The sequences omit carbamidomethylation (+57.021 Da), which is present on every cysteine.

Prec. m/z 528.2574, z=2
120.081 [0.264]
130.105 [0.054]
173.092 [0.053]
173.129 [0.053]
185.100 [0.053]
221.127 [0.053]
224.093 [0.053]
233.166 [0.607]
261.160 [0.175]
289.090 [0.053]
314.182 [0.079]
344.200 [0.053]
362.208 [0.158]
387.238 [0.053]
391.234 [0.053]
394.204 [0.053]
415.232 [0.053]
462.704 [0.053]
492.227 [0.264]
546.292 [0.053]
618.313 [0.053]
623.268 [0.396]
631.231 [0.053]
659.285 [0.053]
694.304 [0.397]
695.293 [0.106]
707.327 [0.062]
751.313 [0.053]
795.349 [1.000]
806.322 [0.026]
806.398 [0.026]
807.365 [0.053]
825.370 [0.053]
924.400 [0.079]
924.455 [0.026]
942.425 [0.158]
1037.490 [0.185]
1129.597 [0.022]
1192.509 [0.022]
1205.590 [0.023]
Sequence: LFTAMCQGK (highly likely, 90%)
PTMs: only the fixed ones
Molecular formula: C45H74N12O13S2
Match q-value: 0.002
Neutral mass: 1054.500 Da
Assigned peaks: y7 at 795.349; a2 at 233.166; y6 at 694.304; y5 at 623.268; imm F at 120.081; y4 at 492.227; b2 at 261.160; b3 at 362.208; y8 at 942.425; y3-H2O at 314.182; y8-H2O at 924.400; int. TA at 173.092; b3-H2O at 344.200; b4-H2O at 415.232; y8-H2O(2+) at 462.704

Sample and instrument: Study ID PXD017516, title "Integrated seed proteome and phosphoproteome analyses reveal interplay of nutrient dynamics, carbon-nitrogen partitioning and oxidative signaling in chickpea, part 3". The material is from Cicer arietinum. Phenol extraction with methanolic ammonium acetate precipitation, TFE-based in-solution trypsin digestion, TiO2 phosphopeptide enrichment; LC-MS/MS on TripleTOF 6600. For digestion, trypsin was used. Run on TripleTOF 6600.